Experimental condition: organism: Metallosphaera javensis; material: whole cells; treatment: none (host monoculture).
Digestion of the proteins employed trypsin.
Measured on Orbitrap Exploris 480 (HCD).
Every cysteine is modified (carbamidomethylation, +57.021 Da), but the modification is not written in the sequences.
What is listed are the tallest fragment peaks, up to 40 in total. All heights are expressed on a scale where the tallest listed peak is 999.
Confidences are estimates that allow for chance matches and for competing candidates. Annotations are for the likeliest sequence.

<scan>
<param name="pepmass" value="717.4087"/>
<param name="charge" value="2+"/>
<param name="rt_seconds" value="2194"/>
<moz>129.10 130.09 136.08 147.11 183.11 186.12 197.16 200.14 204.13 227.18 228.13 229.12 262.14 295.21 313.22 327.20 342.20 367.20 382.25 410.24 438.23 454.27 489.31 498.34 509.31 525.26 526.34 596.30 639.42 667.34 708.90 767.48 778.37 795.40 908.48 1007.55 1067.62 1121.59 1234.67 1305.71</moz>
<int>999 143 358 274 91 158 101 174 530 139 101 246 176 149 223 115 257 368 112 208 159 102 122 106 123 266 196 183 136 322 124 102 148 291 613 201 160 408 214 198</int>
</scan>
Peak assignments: 147.11 [y1], 204.13 [y2], 367.20 [y3], 438.23 [y4], 525.26 [y5], 596.30 [y6], 667.34 [y7], 795.40 [y8], 908.48 [y9], 1007.55 [y10], 1121.59 [y11], 1234.67 [y12], 1305.71 [y13], 200.14 [b2], 313.22 [b3], 639.42 [b6], 767.48 [b7], 1067.62 [b11], 129.10 [y1-H2O], 130.09 [y1-NH3], 186.12 [y2-H2O], 778.37 [y8-NH3], 183.11 [b2-NH3], 295.21 [b3-H2O], 410.24 [b4-NH3], 509.31 [b5-NH3], 708.90 [prec-NH3^2+], 228.13 [IN internal], 327.20 [INV internal], 136.08 [immonium Y]
Candidate sequences:
* KAINVLQAASAYGK: 0.99
Calculated mass: 1432.8038 Da; Bond coverage: 13 of 13; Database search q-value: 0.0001; Precursor neutral mass: 1432.803 Da